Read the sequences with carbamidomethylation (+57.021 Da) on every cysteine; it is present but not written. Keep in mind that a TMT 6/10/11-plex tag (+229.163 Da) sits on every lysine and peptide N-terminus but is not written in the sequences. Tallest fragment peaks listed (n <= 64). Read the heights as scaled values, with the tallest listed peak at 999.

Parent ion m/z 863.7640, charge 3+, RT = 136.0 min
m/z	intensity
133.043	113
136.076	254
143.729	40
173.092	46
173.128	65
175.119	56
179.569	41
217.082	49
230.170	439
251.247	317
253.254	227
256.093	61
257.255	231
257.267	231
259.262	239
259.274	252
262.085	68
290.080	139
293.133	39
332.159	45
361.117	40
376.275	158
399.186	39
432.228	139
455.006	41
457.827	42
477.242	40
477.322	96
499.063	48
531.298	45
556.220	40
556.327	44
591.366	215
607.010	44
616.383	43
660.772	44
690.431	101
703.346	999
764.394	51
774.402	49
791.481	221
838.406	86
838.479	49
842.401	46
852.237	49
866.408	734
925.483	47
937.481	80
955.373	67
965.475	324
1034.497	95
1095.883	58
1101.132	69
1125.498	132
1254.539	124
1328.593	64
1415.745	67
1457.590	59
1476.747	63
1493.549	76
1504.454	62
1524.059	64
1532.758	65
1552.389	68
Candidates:
#1 SDVGDYVCEATDGTVTVNTK - 0.99
Elemental formula: C103[13C]8H179N25[15N]2O41S
Matched intensity: 56%
Protein: Obscurin-RhoGEF (MGAL_10B050380, A0A8B6D3Z8)
Species: Mytilus galloprovincialis
Observed mass: 2588.270 Da
Order taken from the database: S1-D2, G4-D5, A10-V15
Peaks accounted for: y(1) at 376.275; y(2) at 477.322; y(3) at 591.366; y(4) at 690.431; y(5) at 791.481; b(2) at 432.228; b(3) at 531.298; b(5) at 703.346; b(6) at 866.408; b(7) at 965.475; b(8) at 1125.498; b(9) at 1254.539; a(7) at 937.481; internal AT at 173.092; internal TD at 217.082; internal CE-28 at 262.085; internal CE at 290.080; internal CEA at 361.117; C(cam) immonium at 133.043; Y immonium at 136.076; whole tag at 230.170

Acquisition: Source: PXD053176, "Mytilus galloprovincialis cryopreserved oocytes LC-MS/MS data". Taxon: Mytilus galloprovincialis. Conditions of this sample: material: oocytes; multiplexed conditions: seawater control, DMSO 1.5 M, ethylene glycol 1.5 M, each cryoprotectant with flash freezing or monitored slow freezing; fraction: 3. Digested with trypsin. For these measurements the instrument was LTQ Orbitrap Elite.